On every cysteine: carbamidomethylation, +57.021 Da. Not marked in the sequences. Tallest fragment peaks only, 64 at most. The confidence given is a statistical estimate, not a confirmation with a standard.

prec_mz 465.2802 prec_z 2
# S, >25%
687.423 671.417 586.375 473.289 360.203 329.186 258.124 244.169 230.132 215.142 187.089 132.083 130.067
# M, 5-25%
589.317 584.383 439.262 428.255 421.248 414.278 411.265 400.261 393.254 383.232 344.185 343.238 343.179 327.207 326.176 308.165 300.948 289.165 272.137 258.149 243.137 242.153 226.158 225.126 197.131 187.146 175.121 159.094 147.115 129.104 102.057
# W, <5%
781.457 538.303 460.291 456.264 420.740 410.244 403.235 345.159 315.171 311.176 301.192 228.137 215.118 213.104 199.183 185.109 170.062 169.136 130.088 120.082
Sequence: ELTLLANR
Estimated probability: 0.99
Could also be: nothing close
Modifications: none | Chemical formula: C40H72N12O13 | Error: +12.5 ppm | Share of listed intensity explained: 38% | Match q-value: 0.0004 | Species: Carnobacterium maltaromaticum | Neutral mass: 928.546 Da | Residues the ladder does not order: E1-L2
Matched peaks:
102.06	a1
175.12	y1
215.14	a2
225.13	b2-H2O
243.14	b2
272.14	y2-NH3
289.17	y2
326.18	b3-H2O
343.18	y3-NH3
344.19	b3
360.20	y3
439.26	b4-H2O
456.26	y4-NH3
473.29	y4
586.38	y5
687.42	y6
Probable co-eluting peptide: AWSGLAVPK (2+), giving y1 147.12, y2 244.17, y3 343.24, b3 345.16, y4 414.28, y6 584.38, y7 671.42

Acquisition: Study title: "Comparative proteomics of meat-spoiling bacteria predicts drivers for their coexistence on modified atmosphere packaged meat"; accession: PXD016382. Sample conditions: material: bacterial cells; medium: meat simulation medium; time: exponential growth phase. The digestion used trypsin. The instrument was Q Exactive HF-X, and the fragmentation method was HCD.